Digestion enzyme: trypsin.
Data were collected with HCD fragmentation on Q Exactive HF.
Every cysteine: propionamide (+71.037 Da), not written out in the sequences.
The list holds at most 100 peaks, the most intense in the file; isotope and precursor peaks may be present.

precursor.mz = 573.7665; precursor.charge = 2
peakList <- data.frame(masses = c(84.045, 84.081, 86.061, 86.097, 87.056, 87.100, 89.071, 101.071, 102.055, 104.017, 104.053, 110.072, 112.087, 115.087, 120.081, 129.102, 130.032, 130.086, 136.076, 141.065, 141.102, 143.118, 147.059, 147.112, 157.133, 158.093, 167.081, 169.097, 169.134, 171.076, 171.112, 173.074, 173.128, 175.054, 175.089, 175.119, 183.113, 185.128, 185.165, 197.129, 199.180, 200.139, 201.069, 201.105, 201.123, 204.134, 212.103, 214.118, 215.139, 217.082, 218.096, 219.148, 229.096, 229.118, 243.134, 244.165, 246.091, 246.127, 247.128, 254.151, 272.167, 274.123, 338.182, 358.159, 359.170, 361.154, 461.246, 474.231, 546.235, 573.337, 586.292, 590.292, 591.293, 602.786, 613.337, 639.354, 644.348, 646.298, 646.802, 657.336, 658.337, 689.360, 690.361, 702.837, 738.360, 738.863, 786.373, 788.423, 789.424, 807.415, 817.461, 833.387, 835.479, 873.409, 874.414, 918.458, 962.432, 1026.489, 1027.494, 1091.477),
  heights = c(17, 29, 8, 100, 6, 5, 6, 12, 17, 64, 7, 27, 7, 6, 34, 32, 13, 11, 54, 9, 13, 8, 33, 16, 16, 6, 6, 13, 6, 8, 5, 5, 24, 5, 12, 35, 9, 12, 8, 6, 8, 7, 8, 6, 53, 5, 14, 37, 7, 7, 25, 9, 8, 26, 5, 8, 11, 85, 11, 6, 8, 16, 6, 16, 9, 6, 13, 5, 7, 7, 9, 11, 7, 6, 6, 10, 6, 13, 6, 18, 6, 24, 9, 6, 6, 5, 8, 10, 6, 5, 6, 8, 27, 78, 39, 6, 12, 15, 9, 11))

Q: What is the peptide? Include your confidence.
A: CVSEATFYR, 0.99

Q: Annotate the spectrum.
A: 84.045: Imm-E-H2O | 102.055: Imm-E | 112.087: Imm-R-NH3 | 120.081: Imm-F | 136.076: Imm-Y | 147.059: a1 | 158.093: y1-NH3 | 175.119: y1 | 246.127: a2 | 247.128: a2+i | 274.123: b2 | 338.182: y2 | 361.154: b3 | 657.336: y5 | 658.337: y5+i | 786.373: y6 | 873.409: y7 | 874.414: y7+i

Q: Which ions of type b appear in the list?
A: b2 and b3.

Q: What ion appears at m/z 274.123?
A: m/z 274.123 corresponds to b2, i.e. the first 2 residues (CV), charge 1+.

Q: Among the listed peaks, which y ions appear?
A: y1, y2, y5, y6 and y7.

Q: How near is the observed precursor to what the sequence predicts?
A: m/z calculated: 573.7660. Resulting error: +0.8 ppm.